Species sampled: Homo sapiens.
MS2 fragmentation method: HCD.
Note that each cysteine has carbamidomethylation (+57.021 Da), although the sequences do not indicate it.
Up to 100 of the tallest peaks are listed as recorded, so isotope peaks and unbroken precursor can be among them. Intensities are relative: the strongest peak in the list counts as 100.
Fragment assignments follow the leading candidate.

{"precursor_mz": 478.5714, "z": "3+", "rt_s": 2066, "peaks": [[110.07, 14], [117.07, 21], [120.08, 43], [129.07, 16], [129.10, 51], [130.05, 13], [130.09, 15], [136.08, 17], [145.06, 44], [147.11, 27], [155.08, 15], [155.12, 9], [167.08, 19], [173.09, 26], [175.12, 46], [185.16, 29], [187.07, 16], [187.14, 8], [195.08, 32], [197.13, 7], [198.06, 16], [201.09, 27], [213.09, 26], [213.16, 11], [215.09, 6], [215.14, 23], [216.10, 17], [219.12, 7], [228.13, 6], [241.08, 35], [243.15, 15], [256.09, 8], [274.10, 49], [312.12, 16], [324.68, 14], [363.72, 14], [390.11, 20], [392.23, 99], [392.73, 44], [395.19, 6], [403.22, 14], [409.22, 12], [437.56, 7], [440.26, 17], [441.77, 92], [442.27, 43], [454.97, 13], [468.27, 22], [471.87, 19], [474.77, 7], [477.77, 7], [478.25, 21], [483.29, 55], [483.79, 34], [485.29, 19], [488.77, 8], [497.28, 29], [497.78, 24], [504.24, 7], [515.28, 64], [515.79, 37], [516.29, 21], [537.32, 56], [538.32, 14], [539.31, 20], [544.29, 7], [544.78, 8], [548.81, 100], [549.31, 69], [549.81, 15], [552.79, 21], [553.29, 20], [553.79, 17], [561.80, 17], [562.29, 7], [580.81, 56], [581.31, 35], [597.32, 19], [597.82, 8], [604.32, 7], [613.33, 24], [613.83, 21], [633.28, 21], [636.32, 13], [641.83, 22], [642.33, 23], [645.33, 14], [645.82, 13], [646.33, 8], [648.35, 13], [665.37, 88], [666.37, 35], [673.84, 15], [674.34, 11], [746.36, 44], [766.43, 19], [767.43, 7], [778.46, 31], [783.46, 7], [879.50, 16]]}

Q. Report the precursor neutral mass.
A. 1432.692 Da, where the mass equals 3 times (m/z − 1.00728).

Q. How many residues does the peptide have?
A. It contains 14 residues.

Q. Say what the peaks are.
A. a2 (117.07) | b2 (145.06) | y1 (175.12) | int. GGL (228.13) | y4++ (243.15) | b3-H2O (256.09) | b3 (274.10) | y7++ (363.72) | y8++ (392.23) | y8++ M+1 (392.73) | y9++ (441.77) | y9++ M+1 (442.27) | y4-NH3 (468.27) | y10-CH4SO++ (483.29) | y10-CH4SO++ M+1 (483.79) | y4 (485.29) | y10++ (515.28) | y10++ M+1 (515.79) | y10++ M+2 (516.29) | y5-NH3 (539.31) | y11-CH4SO++ (548.81) | y11-CH4SO++ M+1 (549.31) | y11-CH4SO++ M+2 (549.81) | y11++ (580.81) | y11++ M+1 (581.31) | y12-CH4SO++ (613.33) | y12-CH4SO++ M+1 (613.83) | y12-H2O++ (636.32) | y13-CH4SO++ (641.83) | y13-CH4SO++ M+1 (642.33) | y12++ (645.33) | y13++ (673.84) | y13++ M+1 (674.34) | y8-NH3 (766.43) | y8-NH3 M+1 (767.43) | y8 (783.46)

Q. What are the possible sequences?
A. {"SGEMM(+15.99)VGGLAPGRR": "98%"}

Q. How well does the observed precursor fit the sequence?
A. Calculation gives m/z 478.5711, hence an error of +0.6 ppm.

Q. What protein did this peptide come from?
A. Glial fibrillary acidic protein (GFAP, P14136), residues 17 to 30.

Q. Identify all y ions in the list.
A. y1, y4, y7, y8, y9, y10, y11, y12 and y13.